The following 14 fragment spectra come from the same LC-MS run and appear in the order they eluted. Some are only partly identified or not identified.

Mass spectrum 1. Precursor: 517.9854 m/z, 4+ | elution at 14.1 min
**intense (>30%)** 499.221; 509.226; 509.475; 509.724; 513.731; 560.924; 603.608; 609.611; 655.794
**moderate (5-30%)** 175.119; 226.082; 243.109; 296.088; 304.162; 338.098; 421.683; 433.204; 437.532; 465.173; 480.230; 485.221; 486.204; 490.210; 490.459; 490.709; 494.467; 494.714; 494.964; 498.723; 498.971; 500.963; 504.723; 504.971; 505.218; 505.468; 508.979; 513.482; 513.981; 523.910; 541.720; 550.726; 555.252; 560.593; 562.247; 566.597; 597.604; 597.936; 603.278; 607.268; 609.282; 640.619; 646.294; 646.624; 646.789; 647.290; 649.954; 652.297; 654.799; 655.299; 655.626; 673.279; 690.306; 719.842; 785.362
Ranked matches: no reliable match

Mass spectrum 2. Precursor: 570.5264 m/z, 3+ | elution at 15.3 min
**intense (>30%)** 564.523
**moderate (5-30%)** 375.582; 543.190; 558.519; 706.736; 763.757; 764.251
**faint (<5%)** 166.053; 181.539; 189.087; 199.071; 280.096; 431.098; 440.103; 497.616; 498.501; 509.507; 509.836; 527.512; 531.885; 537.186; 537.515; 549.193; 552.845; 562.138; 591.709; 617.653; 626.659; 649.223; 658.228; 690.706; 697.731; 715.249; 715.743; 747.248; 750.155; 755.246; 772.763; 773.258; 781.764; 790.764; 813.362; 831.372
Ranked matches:
#1 ESLKEEDESDDDNM[+15.9949] with a calcium ion in place of two protons (+37.947 Da); the site is not settled (0.90)
Peak identities: {"precursor-18^3": 564.523, "b13-17^2": 764.251, "b13-18^2": 763.757, "b12-18^2": 706.736, "y12^2": 747.248, "b13^2 isotope": 773.258, "y13^3": 527.512, "b13^2": 772.763, "y11^2": 690.706, "b7-18": 813.362, "b12^2": 715.743, "y13^2": 790.764, "y1": 166.053, "b11-18^2": 649.223, "y2": 280.096, "precursor-64^3": 549.193, "b7": 831.372, "y12-64^2": 715.249, "b11^2": 658.228, "y13-18^2": 781.764, "b2-18": 199.071, "a2": 189.087, "y6": 750.155, "y12^3": 498.501}

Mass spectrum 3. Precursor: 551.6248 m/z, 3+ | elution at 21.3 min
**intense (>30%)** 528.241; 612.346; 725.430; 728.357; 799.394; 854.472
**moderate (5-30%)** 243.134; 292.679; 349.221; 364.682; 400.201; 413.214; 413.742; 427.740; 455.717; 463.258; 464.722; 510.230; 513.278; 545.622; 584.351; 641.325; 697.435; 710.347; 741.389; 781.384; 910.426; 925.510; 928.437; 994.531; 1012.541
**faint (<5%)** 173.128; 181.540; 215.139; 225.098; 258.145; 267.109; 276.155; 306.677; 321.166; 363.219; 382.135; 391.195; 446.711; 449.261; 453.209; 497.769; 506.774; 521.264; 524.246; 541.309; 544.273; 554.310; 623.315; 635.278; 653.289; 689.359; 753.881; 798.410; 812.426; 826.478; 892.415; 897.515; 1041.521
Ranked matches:
#1 AIRDGVIEASIN[+0.9840]HEK (0.99)
Peak identities: {"b6": 612.346, "b7": 725.430, "y7": 799.394, "y6": 728.357, "y4": 528.241, "b8": 854.472, "y8": 928.437, "y5": 641.325, "y3": 413.214, "b8^2": 427.740, "y8-18": 910.426, "precursor-18^3": 545.622, "a6": 584.351, "y8-18^2": 455.717, "a7": 697.435, "y7^2": 400.201, "y7-18": 781.384, "b9": 925.510, "y6-18": 710.347, "b10-18": 994.531, "b10": 1012.541, "b9^2": 463.258, "y6^2": 364.682, "y4-18": 510.230, "int(IE)": 243.134, "y8^2": 464.722, "b5": 513.278, "b13^2": 689.359, "b10-18^2": 497.769, "y9^2": 521.264, "y2": 276.155, "b10^2": 506.774, "b7^2": 363.219, "y5-18": 623.315, "b14^2": 753.881, "a8": 826.478, "b6^2": 306.677, "y5^2": 321.166, "int(N[+0.9840]HE)": 382.135, "y2-18": 258.145, "y9": 1041.521, "int(IE-28)": 215.139, "int(HE)": 267.109, "int(SIN[+0.9840]H)": 453.209, "y7-18^2": 391.195, "b11-18^2": 554.310, "a9": 897.515}

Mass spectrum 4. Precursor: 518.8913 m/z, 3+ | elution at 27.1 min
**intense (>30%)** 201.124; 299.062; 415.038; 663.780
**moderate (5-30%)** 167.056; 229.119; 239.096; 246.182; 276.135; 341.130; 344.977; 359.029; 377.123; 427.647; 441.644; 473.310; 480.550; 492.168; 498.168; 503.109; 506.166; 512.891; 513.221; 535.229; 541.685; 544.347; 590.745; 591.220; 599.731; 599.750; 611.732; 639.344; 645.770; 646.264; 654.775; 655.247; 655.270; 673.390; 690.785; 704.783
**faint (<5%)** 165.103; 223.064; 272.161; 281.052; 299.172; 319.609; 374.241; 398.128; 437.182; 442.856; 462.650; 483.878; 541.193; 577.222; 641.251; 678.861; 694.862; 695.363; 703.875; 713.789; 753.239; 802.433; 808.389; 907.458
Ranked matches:
#1 DIQENDEEAVQVK, carrying a calcium ion in place of two protons (+37.947 Da) at an undetermined site (0.90)
Peak identities: {"a2": 201.124, "y11^2": 663.780, "precursor-17^3": 513.221, "y11-17^2": 655.270, "y11-18^2": 654.775, "y12^3": 480.550, "y5": 544.347, "precursor-18^3": 512.891, "y6": 673.390, "y10^2": 599.750, "y4": 473.310, "y10-18^2": 590.745, "b2": 229.119, "y9^2": 535.229, "y2": 246.182, "y11^3": 442.856, "y7": 802.433, "b6": 753.239, "y3": 374.241, "int(AVQ)": 299.172}

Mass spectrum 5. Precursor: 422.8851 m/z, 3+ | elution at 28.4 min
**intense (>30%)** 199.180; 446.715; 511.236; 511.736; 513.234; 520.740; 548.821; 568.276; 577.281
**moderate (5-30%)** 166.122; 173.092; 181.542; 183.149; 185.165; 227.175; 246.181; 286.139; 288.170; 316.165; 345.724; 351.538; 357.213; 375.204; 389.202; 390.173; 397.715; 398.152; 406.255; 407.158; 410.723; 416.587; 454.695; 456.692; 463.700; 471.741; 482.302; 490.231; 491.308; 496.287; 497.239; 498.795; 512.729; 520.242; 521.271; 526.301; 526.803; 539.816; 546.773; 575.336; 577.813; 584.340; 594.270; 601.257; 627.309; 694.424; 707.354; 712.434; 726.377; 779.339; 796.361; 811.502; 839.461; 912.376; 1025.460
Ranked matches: not identified

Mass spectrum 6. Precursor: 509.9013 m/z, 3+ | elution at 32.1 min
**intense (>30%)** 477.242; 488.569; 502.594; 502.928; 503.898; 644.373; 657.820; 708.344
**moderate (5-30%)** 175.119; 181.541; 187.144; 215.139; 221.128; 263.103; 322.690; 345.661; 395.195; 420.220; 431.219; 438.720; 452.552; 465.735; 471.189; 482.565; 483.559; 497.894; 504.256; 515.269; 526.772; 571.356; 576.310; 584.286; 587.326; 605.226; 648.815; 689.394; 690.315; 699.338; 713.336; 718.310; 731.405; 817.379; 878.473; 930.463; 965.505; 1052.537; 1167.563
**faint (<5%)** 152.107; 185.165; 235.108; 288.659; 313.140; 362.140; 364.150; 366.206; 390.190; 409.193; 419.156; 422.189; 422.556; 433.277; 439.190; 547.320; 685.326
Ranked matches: unassigned

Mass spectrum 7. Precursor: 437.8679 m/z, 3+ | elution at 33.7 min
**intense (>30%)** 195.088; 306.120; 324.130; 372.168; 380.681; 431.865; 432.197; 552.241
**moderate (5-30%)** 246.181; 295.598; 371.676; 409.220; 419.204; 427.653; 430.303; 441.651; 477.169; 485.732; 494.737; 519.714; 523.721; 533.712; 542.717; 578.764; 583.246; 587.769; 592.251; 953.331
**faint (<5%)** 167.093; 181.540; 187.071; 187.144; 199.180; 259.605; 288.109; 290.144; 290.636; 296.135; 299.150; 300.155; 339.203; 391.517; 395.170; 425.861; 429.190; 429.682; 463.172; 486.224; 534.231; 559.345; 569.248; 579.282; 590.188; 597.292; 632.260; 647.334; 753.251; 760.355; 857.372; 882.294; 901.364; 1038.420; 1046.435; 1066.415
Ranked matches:
#1 HGEIDYEAIVK + a calcium ion in place of two protons (+37.947 Da) (site open) (0.90)
Peak identities: {"precursor-17^3": 432.197, "precursor-18^3": 431.865, "b3": 324.130, "y6^2": 380.681, "b5": 552.241, "y6-17^2": 372.168, "b3-18": 306.120, "b2": 195.088, "y6-18^2": 371.676, "y10^2": 587.769, "y10-18^2": 578.764, "b7^2": 441.651, "b8^2": 477.169, "b8": 953.331, "y8^2": 494.737, "b9^2": 533.712, "b4-18": 419.204, "b10^2": 583.246, "y8-18^2": 485.732, "y4": 430.303, "y2": 246.181, "y7-18^2": 429.190, "b9": 1066.415, "b7": 882.294, "y5-18": 579.282, "b5-18": 534.231, "y5-17^2": 290.636, "y5": 597.292, "a3": 296.135, "a9": 1038.420, "y7-18": 857.372, "int(GEI)": 300.155, "y7-17^2": 429.682, "y5^2": 299.150, "y6": 760.355, "a2": 167.093, "int(GE)": 187.071, "y5-18^2": 290.144, "y8-17^2": 486.224}

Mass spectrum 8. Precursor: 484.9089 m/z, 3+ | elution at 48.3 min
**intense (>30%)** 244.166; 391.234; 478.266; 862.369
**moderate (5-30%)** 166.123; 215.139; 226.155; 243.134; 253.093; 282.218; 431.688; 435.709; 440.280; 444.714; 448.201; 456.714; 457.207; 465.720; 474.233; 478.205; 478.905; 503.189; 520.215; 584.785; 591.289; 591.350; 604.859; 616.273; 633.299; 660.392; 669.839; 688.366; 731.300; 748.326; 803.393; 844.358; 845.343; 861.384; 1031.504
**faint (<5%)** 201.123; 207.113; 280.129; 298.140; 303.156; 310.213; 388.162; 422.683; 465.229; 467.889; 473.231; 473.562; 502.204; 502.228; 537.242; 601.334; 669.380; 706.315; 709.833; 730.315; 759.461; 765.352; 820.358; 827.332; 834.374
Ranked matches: not identified

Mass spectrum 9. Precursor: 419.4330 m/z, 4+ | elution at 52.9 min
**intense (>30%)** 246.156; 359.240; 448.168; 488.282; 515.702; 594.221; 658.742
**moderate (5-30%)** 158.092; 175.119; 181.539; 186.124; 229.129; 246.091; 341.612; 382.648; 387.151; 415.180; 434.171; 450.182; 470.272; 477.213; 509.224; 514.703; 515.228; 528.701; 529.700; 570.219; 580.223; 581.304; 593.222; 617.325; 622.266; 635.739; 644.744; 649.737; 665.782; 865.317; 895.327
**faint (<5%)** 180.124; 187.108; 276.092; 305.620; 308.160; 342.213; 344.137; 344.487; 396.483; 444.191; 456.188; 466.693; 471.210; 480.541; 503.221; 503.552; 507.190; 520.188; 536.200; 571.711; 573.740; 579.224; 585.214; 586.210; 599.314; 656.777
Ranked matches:
#1 MNVSPDVNYEELAR + a calcium ion in place of two protons (+37.947 Da) (site open) (0.90)
Peak identities: {"y2": 246.156, "y3": 359.240, "y4": 488.282, "y1": 175.119, "y4-18": 470.272, "y2-17": 229.129, "b2": 246.091, "y11^2": 665.782, "b8": 895.327, "y10^2": 622.266, "y1-17": 158.092, "y5": 617.325, "precursor-17^4": 415.180, "y9^2": 573.740, "y5-18": 599.314, "y3^2": 180.124, "y3-17": 342.213, "y11-18^2": 656.777, "int(NYEE)": 536.200}

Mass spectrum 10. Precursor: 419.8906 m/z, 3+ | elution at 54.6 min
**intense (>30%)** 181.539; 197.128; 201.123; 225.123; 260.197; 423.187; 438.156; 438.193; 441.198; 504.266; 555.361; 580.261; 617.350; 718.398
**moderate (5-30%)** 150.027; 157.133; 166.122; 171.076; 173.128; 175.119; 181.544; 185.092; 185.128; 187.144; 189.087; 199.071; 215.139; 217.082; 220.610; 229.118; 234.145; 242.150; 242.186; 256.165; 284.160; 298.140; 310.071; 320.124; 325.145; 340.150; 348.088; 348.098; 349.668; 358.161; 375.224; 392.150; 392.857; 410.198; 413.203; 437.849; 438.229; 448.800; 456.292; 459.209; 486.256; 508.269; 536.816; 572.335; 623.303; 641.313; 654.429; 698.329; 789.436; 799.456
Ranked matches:
#1 ELDT[-18.0106]VTLEDIK (0.75)
#2 ELD[-18.0106]TVTLEDIK (0.05)
The peaks do not settle the modification site.
Peak identities (first sequence): {"y2": 260.197, "b4": 441.198, "y4": 504.266, "y6": 718.398, "y5": 617.350, "b2-18": 225.123, "b4-18": 423.187, "y3": 375.224, "int(T[-18.0106]VT)": 284.160, "a2": 215.139, "b3-18": 340.150, "b3": 358.161, "y9^2": 508.269, "y4-18": 486.256, "b6": 641.313, "int(TLED)": 459.209, "y7-18": 799.456, "y2-18": 242.186, "a4": 413.203, "b6-18": 623.303, "int(DT[-18.0106]V)": 298.140}

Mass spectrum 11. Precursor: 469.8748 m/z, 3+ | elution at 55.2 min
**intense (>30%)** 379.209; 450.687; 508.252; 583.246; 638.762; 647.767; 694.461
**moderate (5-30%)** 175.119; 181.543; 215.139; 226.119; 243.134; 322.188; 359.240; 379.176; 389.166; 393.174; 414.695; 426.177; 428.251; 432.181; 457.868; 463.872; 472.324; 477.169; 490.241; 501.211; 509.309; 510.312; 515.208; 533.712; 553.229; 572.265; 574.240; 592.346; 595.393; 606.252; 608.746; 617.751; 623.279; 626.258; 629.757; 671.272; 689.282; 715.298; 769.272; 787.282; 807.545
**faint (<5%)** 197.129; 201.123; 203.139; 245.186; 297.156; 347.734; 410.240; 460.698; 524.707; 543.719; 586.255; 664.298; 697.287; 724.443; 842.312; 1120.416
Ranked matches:
#1 IEVLYEDEGFR with a calcium ion in place of two protons (+37.947 Da); the site is not settled (0.90)
Peak identities: {"y10^2": 647.767, "y10-18^2": 638.762, "y9^2": 583.246, "y4": 508.252, "y3": 379.209, "y8^2": 533.712, "precursor-18^3": 463.872, "y9^3": 389.166, "y4-18": 490.241, "a2": 215.139, "y1": 175.119, "y9-18^2": 574.240, "b2": 243.134, "y10^3": 432.181, "y5": 623.279, "y7^2": 477.169, "y2": 322.188, "y5-17": 606.252, "y8-18^2": 524.707}

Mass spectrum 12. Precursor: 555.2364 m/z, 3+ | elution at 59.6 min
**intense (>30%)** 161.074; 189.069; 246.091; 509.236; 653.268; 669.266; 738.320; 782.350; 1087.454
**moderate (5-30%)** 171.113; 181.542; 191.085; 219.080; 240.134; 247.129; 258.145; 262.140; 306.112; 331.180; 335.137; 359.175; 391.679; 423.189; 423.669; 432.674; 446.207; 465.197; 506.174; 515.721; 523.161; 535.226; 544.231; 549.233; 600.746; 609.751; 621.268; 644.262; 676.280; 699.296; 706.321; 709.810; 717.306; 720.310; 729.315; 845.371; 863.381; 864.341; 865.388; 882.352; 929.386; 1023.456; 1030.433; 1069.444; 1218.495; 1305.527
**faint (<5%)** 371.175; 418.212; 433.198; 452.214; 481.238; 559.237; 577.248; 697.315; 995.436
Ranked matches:
#1 GMGLSMGTM[+15.9949]IC[+57.0215]GW[+3.9949]DK (0.90)
Peak identities: {"y5": 669.266, "y6": 782.350, "a2": 161.074, "y9": 1087.454, "y11^2": 653.268, "y4": 509.236, "y13^2": 738.320, "b2": 189.069, "b3": 246.091, "y10^2": 609.751, "a4": 331.180, "y13-18^2": 729.315, "y7": 929.386, "y11-18^2": 644.262, "y2": 262.140, "y9^2": 544.231, "int(GLS)": 258.145, "y9-18^2": 535.226, "y7^2": 465.197, "y9-64": 1023.456, "b4": 359.175, "b9": 882.352, "int(SM-28)": 191.085, "b9-18": 864.341, "y9-18": 1069.444, "y8": 1030.433, "y10-18^2": 600.746, "y13-64^2": 706.321, "y11": 1305.527, "b8-18": 717.306, "y8^2": 515.721, "y5^2": 335.137, "b5": 446.207, "int(GL)": 171.113, "y10": 1218.495, "y11-64^2": 621.268, "y6^2": 391.679, "int(SM)": 219.080, "int(GLS-18)": 240.134, "y12^2": 709.810, "precursor-18^3": 549.233, "int(GTM[+15.9949])": 306.112, "y7-64": 865.388, "int(C[+57.0215]GW[+3.9949]D)": 523.161, "b6": 577.248, "b6-18": 559.237, "b10": 995.436, "a5": 418.212, "y7-64^2": 433.198, "y3": 452.214}

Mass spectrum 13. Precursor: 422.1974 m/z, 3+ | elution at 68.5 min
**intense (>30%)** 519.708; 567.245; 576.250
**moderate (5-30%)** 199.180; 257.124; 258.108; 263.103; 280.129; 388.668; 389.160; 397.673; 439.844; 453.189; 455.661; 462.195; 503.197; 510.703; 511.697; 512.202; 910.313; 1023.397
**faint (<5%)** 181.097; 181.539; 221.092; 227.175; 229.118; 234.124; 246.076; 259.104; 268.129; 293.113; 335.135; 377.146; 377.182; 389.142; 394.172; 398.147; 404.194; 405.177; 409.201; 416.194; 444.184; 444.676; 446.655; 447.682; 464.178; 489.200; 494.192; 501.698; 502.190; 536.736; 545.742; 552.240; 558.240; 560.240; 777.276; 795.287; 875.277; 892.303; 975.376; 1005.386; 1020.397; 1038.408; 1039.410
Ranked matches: no peptide assigned

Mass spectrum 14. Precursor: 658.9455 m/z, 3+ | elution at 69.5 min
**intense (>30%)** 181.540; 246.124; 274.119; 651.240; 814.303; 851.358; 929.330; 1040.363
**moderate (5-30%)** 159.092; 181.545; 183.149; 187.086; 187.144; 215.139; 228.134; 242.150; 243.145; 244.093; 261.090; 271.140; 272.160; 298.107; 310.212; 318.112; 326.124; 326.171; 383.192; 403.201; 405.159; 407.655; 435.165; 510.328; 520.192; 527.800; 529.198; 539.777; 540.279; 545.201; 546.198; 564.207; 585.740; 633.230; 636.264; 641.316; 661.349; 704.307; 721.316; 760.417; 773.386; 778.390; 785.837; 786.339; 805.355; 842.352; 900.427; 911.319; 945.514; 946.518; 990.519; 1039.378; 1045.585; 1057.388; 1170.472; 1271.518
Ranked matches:
#1 SWMEGLTLQDYSEHC[+47.9847]K (0.90)
Peak identities: {"b2": 274.119, "y14^2": 851.358, "a2": 246.124, "y5": 651.240, "y7": 929.330, "y8-17": 1040.363, "y6": 814.303, "y3": 435.165, "y10": 1271.518, "y8": 1057.388, "int(MEG)": 318.112, "y10^2": 636.264, "y9": 1170.472, "y12^2": 721.316, "y4-18": 546.198, "int(ME)": 261.090, "y13^2 isotope": 786.339, "b3": 405.159, "y14-18^2": 842.352, "y5^2": 326.124, "y2": 298.107, "y13^2": 785.837, "y9^2": 585.740, "b6": 704.307, "int(LT-28)": 187.144, "int(LT)": 215.139, "b7": 805.355, "int(LQ)": 242.150, "y8^2": 529.198, "y8-18": 1039.378, "imm. W": 159.092, "y8-18^2": 520.192, "y6^2": 407.655, "b8-18": 900.427, "y7-18": 911.319, "y5-18": 633.230, "int(QD)": 244.093, "y4": 564.207, "int(GLT)": 272.160}

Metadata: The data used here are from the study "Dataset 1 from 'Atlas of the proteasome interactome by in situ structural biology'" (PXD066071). Sample species: Homo sapiens. In situ photo-crosslinking (SDA, UV) of HCT116 cells with a tagged proteasome subunit, followed by pull-down and crosslinking mass spectrometry to map proteasome interactions. These runs are size-exclusion fractions of enriched crosslinked peptides from the 26S proteasome, measured with a BoxCar method. The sample: treatment: in situ SDA crosslinking with UV; fraction: SEC fraction 10. The protease used was trypsin. Acquired on Orbitrap Eclipse.